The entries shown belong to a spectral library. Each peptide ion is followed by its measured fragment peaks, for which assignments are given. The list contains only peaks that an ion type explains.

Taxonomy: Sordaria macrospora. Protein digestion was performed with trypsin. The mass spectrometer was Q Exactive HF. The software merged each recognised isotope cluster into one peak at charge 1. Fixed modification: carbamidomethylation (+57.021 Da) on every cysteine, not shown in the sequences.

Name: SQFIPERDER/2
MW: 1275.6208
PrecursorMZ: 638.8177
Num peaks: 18
101.071 6 Q immonium
102.056 2 E immonium
112.087 5 R-NH3 immonium
120.081 5 F immonium
158.093 2 y1-NH3
175.119 46 y1
199.071 2 b2-NH3
216.098 41 b2
286.152 3 y2-H2O
287.134 5 y2-NH3
304.162 100 y2
363.168 23 b3
419.190 2 y3
498.232 1 int. PERD
784.362 11 y6-NH3
801.386 2 y6
973.475 49 b8
1044.505 2 y8-NH3
Confidence: 99%

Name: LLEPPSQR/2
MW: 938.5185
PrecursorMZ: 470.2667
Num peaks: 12
70.066 35 P immonium
84.045 5 E-H2O immonium
86.097 100 L/I immonium
101.072 2 Q immonium
102.055 3 E immonium
175.120 8 y1
199.181 76 a2
227.176 31 b2
390.211 4 y3
487.262 19 y4
584.316 54 y5
713.364 4 y6
Confidence: 99%